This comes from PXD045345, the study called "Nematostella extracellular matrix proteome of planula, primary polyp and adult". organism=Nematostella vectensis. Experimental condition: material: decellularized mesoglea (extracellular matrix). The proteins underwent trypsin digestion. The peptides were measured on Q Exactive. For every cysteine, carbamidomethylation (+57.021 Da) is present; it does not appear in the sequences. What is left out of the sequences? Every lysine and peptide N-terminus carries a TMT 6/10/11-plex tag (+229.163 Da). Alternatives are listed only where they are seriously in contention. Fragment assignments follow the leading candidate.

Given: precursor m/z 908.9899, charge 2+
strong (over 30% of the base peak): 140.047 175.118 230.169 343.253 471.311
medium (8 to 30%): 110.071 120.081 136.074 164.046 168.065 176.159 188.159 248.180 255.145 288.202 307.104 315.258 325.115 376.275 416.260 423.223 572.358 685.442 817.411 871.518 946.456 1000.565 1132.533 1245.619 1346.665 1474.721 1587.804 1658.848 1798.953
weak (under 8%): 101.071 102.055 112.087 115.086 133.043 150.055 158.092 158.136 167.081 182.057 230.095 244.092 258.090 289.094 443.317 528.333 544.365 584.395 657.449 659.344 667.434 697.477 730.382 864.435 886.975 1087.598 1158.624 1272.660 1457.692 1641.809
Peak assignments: 175.118 is y1 +R, 288.202 is y2 +L, 416.260 is y3 +Q, 659.344 is y5 +NE, 730.382 is y6 +A, 817.411 is y7 +S, 946.456 is y8 +E, 1132.533 is y9 +W, 1245.619 is y10 +L, 1346.665 is y11 +T, 1474.721 is y12 +Q, 343.253 is b1 +L, 471.311 is b2 +Q, 572.358 is b3 +T, 685.442 is b4 +L, 871.518 is b5 +W, 1000.565 is b6 +E, 1087.598 is b7 +S, 1158.624 is b8 +A, 158.092 is y1-NH3, 1457.692 is y12-NH3, 667.434 is b4-H2O, 315.258 is a1, 443.317 is a2, 544.365 is a3, 657.449 is a4, 244.092 is internal-NE, 101.071 is Q immonium, 102.055 is E immonium, 112.087 is R-NH3 immonium, 230.169 is intact tag
Candidates, best first:
  LQTLWESANEQLR, confident, 99%
Mods: only the fixed ones
Formula: C77[13C]4H130N21[15N]O25
Theoretical neutral mass: 1815.9682 Da
Precursor mass error: -1.6 ppm
Explained intensity: 56%
Stretches of unproven order: N9-E10